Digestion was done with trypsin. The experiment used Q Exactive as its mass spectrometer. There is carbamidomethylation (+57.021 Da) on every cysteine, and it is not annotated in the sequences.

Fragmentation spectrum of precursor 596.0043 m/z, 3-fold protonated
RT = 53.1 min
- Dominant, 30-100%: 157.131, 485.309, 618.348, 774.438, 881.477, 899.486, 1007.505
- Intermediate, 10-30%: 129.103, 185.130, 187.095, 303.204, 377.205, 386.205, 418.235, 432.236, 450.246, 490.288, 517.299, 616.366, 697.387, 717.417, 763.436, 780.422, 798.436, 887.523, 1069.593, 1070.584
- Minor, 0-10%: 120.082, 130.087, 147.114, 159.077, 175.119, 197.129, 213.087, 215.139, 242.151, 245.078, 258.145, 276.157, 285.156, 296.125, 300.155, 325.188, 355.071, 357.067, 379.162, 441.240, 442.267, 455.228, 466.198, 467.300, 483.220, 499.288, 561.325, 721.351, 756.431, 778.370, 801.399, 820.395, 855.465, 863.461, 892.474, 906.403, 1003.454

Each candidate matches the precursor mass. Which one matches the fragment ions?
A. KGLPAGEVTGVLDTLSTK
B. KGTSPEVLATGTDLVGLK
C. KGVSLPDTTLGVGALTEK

C = KGVSLPDTTLGVGALTEK. Matched b and y ions stand at 2 for A, 1 for B and 15 for C.

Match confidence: very high, 99%
Ion assignments: 147.11 y1; 276.16 y2; 377.21 y3; 490.29 y4; 561.33 y5; 618.35 y6; 717.42 y7; 774.44 y8; 887.52 y9; 485.31 b5; 697.39 b7; 798.44 b8; 899.49 b9; 450.25 b9++; 1069.59 b11; 129.10 y1-H2O; 130.09 y1-NH3; 258.15 y2-H2O; 756.43 y8-H2O; 467.30 b5-H2O; 780.42 b8-H2O; 881.48 b9-H2O; 441.24 b9-H2O++; 197.13 int. TL-H2O; 213.09 int. PD; 215.14 int. TL; 242.15 int. GAL; 285.16 int. GVGA
Looks chimeric with: ALDEFVVDGVK, 2+, precursor 596.32. Ions: 185.13 b2; 300.16 b3; 303.20 y3; 517.30 y5; 616.37 y6; 763.44 y7; 892.47 y8; 1007.51 y9